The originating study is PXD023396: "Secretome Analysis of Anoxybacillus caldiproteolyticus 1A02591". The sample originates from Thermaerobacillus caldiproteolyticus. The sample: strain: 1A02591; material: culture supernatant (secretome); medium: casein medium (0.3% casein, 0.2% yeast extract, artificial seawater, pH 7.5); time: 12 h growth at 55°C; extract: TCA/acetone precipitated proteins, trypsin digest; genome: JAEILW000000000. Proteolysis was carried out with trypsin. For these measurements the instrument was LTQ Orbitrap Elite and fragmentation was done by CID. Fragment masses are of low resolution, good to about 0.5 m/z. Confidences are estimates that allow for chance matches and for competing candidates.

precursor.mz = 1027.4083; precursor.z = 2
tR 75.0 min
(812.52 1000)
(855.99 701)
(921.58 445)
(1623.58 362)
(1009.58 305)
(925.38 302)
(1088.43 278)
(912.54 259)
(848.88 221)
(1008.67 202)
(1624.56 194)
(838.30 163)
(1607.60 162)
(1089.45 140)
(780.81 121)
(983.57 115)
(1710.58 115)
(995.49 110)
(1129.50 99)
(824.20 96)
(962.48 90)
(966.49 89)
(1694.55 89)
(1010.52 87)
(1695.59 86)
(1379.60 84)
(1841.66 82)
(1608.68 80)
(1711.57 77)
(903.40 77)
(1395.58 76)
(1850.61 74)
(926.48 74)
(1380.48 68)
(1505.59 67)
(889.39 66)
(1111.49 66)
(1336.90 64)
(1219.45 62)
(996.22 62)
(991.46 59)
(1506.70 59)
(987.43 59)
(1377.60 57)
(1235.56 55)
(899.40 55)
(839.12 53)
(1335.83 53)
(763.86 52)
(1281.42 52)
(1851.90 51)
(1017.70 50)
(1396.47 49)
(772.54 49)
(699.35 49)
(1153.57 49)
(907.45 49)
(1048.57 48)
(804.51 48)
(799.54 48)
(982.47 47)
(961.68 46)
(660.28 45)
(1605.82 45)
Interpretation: IVMSPM[+15.9949]C[+57.0215]MYSC[+57.0215]ETEDGK [low] or IVMSPMC[+57.0215]M[+15.9949]YSC[+57.0215]ETEDGK [low]
The fragments leave the site open.
Protein match: NADPH dehydrogenase (namA, A0A7V9Z3K7)
Observed mass: 2052.802 Da
Fragment annotation, taking the likeliest candidate: 838.30: y7, 925.38: y8, 1088.43: y9, 1219.45: y10, 1379.60: y11, 763.86: y12++, 1623.58: y13, 812.52: y13++, 1710.58: y14, 855.99: y14++, 1841.66: y15, 921.58: y15++, 966.49: b8, 1129.50: b9, 1505.59: b12, 1850.61: b15, 660.28: y6-H2O, 907.45: y8-H2O, 912.54: y15-H2O++, 1111.49: b9-H2O, 839.12: y7 isotope, 926.48: y8 isotope, 1089.45: y9 isotope, 1380.48: y11 isotope, 1506.70: b12 isotope, 1624.56: y13 isotope, 1711.57: y14 isotope